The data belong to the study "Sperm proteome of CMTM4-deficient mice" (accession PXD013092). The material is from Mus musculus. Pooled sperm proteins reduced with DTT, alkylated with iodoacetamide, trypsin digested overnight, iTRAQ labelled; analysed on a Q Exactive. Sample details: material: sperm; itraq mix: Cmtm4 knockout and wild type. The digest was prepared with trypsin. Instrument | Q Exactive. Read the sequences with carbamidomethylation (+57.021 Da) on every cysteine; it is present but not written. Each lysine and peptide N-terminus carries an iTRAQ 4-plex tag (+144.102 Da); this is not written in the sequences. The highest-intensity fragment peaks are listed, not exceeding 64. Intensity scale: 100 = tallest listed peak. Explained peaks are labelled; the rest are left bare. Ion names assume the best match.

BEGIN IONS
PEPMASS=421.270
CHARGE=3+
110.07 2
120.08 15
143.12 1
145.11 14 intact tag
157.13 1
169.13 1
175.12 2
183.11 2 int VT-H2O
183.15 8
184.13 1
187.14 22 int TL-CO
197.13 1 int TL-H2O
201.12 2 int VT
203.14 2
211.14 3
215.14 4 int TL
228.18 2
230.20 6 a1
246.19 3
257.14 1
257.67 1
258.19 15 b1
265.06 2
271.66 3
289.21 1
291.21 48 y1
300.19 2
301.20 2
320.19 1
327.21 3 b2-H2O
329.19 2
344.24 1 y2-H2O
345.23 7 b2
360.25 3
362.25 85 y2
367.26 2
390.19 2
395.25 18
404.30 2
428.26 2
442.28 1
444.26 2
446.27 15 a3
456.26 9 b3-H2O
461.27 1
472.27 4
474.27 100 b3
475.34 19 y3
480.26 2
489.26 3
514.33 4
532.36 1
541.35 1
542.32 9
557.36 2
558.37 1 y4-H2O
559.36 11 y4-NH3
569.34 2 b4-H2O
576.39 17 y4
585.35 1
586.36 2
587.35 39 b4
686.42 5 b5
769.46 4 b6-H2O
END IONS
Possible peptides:
1. LSEIVTLAK (prob. 99%)
Modified residues: only the fixed ones; From protein: Succinate--CoA ligase [ADP-forming] subunit beta, mitochondrial (Sucla2, Q9Z2I9); Position in protein: 443-451; Protein's organism: Mus musculus; Precursor neutral mass: 1260.788 Da